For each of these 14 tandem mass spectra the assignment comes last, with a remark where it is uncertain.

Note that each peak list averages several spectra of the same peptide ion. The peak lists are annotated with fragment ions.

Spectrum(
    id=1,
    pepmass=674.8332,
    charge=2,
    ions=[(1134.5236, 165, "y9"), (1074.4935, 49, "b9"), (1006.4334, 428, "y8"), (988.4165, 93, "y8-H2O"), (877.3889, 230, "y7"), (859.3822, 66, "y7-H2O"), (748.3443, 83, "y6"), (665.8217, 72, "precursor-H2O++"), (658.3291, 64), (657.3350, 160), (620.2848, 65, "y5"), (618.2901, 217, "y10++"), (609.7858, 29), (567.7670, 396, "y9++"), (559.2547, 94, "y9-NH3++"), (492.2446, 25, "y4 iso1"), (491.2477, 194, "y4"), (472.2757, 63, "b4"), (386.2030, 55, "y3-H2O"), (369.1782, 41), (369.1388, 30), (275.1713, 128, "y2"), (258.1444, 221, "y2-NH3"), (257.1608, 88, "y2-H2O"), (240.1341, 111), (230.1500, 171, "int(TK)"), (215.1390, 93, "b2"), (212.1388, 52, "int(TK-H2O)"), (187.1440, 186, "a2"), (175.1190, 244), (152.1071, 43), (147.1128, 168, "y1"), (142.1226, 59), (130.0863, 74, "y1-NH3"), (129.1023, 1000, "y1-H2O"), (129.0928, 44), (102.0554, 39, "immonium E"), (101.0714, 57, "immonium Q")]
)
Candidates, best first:
- LTKEEQESEQK | very high

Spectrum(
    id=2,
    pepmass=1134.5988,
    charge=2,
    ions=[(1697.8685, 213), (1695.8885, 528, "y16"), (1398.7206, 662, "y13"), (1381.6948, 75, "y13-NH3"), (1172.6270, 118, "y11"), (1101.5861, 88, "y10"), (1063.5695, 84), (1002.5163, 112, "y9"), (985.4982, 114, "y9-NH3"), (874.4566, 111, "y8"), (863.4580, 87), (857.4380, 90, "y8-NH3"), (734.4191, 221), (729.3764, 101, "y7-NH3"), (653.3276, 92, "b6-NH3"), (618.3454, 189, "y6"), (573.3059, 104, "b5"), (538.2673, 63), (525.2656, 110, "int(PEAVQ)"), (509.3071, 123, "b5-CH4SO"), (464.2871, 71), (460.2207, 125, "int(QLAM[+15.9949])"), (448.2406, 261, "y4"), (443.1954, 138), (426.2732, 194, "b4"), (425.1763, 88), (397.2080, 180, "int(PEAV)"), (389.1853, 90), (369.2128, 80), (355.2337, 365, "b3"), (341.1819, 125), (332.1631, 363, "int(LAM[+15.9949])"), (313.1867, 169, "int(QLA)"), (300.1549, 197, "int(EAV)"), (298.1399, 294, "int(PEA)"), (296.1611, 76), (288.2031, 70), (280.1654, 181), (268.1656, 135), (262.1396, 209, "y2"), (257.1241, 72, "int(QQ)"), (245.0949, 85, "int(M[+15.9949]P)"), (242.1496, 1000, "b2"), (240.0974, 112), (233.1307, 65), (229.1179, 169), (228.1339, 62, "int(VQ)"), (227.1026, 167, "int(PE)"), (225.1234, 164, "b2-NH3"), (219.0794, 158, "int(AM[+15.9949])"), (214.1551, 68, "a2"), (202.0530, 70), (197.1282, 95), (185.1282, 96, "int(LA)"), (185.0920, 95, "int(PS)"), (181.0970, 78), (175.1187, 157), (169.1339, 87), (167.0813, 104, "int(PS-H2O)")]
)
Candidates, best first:
- LQLAM[+15.9949]PSLPEAVQQQGISVDK | very high

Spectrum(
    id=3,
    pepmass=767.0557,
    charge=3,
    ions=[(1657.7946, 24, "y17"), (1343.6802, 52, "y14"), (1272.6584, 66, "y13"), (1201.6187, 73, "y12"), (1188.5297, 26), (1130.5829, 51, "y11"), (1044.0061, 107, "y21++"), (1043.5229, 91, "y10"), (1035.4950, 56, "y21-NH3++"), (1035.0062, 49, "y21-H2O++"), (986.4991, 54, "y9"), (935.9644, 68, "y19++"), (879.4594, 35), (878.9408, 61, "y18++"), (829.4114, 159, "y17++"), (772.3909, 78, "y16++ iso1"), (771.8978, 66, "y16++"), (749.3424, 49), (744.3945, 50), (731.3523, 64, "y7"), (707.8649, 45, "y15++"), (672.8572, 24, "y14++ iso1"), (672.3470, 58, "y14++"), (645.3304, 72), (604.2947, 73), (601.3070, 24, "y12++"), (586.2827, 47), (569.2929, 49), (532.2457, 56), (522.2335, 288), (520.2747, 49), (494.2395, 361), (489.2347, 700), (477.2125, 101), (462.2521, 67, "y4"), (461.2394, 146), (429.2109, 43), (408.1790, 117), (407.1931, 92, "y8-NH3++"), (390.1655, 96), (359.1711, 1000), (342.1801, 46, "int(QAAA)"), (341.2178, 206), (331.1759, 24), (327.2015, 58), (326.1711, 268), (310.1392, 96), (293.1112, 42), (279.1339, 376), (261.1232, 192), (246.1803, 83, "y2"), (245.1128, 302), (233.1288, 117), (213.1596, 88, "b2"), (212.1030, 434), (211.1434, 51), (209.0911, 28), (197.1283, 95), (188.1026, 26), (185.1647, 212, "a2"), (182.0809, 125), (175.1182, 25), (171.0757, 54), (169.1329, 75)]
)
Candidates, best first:
- LVN[+0.9840]TNVDQAAAASGRVPGDSEVK | low
- LVNTN[+0.9840]VDQAAAASGRVPGDSEVK | low

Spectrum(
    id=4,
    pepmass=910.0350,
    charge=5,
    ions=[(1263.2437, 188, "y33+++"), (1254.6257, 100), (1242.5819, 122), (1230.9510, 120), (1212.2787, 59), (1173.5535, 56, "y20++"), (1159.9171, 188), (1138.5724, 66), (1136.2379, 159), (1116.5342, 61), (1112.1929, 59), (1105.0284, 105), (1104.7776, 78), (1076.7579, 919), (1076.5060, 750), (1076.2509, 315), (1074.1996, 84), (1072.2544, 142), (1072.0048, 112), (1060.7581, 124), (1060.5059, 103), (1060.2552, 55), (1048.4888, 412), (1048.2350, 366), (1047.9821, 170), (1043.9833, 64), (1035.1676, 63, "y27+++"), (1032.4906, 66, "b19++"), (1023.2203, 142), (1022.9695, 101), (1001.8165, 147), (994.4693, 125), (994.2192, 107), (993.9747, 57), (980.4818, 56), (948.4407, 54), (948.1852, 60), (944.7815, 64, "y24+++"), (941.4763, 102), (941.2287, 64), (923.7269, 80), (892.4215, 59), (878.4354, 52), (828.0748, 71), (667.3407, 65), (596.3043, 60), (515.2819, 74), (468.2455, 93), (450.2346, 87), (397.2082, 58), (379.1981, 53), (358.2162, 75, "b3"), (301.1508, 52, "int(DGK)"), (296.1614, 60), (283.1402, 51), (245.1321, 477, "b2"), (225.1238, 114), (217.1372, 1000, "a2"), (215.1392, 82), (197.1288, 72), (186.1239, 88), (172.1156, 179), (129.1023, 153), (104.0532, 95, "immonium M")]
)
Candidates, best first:
- MILTDGKPEIDDDTGLVSYHDQQGNAM[+15.9949]QINRDDVSQIIER | low

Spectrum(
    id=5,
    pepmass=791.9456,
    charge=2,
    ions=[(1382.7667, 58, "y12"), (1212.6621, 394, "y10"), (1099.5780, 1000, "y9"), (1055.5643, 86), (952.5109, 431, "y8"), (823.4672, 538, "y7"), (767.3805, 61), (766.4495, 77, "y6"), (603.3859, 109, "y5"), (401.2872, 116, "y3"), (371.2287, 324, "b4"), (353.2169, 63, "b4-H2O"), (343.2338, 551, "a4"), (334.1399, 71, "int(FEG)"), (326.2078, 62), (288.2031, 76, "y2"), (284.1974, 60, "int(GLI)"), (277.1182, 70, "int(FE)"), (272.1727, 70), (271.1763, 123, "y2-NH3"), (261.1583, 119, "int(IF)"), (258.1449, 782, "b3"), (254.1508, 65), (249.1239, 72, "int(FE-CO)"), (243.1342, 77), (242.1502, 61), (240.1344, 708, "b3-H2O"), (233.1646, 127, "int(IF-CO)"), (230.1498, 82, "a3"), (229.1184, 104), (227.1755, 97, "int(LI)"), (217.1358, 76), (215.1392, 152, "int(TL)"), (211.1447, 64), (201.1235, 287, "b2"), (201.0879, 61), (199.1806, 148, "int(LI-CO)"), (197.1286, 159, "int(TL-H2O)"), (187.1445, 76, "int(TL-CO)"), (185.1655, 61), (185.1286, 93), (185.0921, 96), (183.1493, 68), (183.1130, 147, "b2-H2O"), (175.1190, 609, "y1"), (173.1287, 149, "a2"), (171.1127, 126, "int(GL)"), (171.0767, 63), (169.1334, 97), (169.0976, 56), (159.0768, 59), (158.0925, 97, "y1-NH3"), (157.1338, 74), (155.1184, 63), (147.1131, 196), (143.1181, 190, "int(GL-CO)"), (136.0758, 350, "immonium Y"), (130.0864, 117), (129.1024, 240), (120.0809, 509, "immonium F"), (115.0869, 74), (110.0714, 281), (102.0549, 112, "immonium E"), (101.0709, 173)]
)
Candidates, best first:
- LSGLIFEGYTTLIR | very high

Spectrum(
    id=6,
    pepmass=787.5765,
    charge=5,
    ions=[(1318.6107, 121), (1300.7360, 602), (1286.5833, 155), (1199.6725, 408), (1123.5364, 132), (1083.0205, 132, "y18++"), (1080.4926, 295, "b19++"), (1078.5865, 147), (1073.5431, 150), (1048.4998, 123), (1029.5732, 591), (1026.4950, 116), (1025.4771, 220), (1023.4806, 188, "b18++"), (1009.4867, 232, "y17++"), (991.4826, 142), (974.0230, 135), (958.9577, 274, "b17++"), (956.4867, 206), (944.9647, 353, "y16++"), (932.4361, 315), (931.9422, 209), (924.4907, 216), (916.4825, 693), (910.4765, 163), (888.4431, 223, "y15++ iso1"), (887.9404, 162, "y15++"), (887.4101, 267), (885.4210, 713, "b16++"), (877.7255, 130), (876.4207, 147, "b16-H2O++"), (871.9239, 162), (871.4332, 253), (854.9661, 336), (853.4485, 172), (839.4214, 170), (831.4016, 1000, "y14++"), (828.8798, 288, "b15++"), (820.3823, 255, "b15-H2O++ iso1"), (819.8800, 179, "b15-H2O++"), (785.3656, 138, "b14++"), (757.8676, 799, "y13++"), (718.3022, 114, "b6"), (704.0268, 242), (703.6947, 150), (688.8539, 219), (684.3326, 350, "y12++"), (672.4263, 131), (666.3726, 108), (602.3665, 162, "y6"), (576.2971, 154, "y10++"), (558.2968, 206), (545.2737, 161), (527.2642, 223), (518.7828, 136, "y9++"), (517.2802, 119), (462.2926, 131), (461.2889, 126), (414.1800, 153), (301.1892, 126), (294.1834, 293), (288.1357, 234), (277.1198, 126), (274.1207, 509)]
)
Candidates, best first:
- M[+15.9949]MRPGEPPTREAAESLFENLFFSEDRYDLSAVGR | low
- MM[+15.9949]RPGEPPTREAAESLFENLFFSEDRYDLSAVGR | low

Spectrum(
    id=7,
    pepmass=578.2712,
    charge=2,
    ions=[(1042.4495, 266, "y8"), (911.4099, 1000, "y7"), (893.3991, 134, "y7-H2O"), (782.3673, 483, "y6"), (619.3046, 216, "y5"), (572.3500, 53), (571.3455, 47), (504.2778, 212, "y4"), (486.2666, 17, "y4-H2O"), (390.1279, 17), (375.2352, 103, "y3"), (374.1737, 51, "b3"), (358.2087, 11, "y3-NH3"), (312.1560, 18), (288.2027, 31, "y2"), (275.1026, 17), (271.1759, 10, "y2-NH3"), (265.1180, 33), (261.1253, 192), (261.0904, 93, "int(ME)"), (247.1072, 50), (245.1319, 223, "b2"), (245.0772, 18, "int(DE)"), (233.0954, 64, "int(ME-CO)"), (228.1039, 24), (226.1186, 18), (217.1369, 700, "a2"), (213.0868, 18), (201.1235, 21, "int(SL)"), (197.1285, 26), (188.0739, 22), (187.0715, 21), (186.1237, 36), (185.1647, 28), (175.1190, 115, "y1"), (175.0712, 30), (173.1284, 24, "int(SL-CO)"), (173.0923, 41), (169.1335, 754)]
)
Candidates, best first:
- LMEYDESLR | very high

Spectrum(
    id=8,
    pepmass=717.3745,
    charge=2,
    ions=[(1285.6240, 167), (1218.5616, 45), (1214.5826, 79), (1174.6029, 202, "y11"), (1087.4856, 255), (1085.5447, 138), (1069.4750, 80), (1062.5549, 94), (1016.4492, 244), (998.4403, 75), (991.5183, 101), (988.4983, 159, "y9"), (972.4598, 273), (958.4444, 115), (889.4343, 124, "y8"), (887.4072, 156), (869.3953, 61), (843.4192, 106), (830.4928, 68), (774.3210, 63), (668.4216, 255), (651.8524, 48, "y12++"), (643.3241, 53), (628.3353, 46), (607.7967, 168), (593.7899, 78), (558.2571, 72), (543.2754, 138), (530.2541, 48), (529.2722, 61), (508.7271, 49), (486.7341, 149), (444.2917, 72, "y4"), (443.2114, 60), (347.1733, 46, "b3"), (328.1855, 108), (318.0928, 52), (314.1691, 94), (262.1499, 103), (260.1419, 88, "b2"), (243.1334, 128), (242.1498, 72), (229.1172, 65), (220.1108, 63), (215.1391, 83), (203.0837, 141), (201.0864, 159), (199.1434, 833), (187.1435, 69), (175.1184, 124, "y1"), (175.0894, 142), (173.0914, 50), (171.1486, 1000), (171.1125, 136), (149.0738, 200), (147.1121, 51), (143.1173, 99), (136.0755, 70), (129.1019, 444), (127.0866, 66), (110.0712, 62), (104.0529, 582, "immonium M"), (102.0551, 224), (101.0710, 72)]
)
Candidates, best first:
- MKSVVNDTDGIVR | very high

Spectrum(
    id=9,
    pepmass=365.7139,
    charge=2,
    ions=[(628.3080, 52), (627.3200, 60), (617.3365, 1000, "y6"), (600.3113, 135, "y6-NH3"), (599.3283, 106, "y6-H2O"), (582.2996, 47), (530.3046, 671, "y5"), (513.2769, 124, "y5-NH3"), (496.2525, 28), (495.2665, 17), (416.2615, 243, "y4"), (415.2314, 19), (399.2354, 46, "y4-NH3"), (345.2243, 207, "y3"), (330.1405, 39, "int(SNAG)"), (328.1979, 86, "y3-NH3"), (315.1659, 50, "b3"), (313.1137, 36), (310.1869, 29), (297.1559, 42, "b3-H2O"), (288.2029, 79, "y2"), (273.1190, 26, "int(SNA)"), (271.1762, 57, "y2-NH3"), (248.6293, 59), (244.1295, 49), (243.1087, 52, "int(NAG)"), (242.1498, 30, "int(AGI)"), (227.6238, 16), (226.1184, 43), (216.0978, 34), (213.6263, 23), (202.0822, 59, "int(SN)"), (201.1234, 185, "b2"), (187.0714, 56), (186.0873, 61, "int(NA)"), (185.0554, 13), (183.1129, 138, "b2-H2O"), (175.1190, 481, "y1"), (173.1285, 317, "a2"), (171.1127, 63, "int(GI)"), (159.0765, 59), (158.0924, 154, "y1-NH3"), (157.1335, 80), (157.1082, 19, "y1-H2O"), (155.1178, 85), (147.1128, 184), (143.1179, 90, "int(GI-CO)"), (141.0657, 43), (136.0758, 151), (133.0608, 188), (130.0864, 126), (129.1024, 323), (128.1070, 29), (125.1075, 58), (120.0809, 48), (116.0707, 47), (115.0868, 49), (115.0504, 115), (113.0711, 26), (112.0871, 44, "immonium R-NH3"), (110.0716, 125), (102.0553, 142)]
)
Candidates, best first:
- LSNAGIR | very high

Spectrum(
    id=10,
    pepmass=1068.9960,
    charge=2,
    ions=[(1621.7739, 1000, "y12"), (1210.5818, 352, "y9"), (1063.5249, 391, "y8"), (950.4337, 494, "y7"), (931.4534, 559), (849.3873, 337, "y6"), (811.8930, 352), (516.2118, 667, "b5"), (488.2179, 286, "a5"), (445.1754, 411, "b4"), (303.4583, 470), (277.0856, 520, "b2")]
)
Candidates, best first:
- M[+15.9949]EPAAPWQFLTGYYQYR | high

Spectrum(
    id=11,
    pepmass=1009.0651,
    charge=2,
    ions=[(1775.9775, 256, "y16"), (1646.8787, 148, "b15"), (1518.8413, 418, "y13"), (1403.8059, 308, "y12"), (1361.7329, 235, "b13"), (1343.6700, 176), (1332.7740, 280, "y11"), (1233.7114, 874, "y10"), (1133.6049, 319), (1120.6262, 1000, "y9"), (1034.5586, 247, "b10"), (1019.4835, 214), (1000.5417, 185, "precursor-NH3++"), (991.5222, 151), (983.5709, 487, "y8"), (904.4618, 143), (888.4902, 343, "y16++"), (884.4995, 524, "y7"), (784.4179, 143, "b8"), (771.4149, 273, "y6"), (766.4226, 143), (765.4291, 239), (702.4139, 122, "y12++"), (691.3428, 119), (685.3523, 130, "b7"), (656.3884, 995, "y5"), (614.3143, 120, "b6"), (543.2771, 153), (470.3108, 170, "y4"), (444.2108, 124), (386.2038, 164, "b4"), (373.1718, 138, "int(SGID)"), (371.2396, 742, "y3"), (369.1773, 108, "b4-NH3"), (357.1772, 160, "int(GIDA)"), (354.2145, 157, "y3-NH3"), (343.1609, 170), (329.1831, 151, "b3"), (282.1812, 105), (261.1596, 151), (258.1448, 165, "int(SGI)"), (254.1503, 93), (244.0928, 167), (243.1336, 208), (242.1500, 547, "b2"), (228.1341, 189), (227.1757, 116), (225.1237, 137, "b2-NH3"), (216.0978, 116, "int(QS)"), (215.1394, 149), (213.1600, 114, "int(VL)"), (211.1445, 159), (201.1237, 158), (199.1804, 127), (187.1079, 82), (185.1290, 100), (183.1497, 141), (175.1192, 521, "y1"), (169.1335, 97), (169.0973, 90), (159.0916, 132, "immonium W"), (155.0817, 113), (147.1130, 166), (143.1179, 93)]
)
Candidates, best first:
- LQSGIDAVLHVLDWVPVR | very high

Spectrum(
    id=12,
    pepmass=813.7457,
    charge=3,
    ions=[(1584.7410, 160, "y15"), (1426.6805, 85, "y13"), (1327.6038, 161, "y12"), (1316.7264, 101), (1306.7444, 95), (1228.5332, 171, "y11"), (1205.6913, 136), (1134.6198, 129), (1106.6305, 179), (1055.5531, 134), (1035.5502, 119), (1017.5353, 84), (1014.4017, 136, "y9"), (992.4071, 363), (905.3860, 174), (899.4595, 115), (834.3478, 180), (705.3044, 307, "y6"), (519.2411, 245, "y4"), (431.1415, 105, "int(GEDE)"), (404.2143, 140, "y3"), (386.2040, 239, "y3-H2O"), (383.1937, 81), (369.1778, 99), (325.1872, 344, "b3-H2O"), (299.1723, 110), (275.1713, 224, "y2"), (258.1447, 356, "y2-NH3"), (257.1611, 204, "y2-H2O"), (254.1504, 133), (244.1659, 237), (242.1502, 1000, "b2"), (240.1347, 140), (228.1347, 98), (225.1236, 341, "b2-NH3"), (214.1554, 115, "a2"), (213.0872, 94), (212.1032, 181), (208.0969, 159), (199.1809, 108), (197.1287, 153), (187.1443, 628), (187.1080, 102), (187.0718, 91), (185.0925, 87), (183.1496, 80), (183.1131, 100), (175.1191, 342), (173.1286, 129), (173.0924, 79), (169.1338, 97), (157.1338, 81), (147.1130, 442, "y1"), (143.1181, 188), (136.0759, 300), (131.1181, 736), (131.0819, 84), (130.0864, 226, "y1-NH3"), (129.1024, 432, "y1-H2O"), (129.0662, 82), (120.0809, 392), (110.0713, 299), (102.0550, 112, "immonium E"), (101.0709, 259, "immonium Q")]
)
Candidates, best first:
- LQTLGLTQGTVVTISAEGEDEQK, carrying a sodium ion in place of a proton (+21.982 Da) at an undetermined site | very high

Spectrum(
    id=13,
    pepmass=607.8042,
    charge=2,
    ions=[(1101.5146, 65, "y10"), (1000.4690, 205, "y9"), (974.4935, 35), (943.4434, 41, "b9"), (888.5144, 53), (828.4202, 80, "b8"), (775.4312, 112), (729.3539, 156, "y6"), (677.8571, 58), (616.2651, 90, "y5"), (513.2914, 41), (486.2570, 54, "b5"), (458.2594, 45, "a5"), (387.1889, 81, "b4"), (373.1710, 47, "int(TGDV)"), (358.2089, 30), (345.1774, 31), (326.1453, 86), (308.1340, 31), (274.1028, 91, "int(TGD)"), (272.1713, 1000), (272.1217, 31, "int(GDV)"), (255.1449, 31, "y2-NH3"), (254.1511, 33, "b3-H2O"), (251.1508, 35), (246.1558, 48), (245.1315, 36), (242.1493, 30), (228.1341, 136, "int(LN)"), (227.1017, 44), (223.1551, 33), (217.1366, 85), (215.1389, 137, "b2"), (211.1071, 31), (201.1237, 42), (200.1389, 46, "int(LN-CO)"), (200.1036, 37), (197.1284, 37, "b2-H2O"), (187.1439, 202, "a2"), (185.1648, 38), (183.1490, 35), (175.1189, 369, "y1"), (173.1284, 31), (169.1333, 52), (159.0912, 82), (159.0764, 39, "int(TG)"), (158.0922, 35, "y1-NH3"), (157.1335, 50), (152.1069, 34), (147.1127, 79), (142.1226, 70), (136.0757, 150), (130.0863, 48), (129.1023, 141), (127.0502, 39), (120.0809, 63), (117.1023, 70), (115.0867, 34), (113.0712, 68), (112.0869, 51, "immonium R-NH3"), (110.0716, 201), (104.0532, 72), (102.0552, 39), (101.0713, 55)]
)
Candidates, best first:
- LTGDVLNDDPR | very high

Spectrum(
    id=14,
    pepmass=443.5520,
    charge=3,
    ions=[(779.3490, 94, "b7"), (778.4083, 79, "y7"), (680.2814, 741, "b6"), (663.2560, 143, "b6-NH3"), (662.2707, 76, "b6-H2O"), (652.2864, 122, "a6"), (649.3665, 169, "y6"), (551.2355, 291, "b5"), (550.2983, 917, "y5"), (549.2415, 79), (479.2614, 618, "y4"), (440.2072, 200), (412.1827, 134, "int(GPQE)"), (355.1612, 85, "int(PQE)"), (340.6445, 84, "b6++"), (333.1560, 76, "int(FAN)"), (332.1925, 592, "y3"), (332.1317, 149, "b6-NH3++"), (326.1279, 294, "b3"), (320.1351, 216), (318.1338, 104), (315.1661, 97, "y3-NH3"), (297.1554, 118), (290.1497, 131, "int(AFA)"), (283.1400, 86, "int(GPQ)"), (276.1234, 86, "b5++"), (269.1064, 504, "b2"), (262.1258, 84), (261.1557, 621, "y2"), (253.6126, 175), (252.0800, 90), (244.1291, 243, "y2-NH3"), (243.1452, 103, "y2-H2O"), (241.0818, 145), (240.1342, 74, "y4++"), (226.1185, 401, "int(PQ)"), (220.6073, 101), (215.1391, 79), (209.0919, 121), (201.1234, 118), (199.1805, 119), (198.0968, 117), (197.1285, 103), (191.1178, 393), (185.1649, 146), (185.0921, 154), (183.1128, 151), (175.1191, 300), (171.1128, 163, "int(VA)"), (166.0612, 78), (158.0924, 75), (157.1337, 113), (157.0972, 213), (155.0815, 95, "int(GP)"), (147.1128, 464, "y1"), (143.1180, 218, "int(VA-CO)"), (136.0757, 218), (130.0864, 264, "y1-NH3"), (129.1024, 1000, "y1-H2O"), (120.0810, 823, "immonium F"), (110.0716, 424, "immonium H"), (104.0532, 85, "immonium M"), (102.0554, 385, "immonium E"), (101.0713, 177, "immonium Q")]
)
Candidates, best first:
- MHGPQEVAFANK | very high

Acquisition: The sample originates from Escherichia coli. Fragmented using HCD.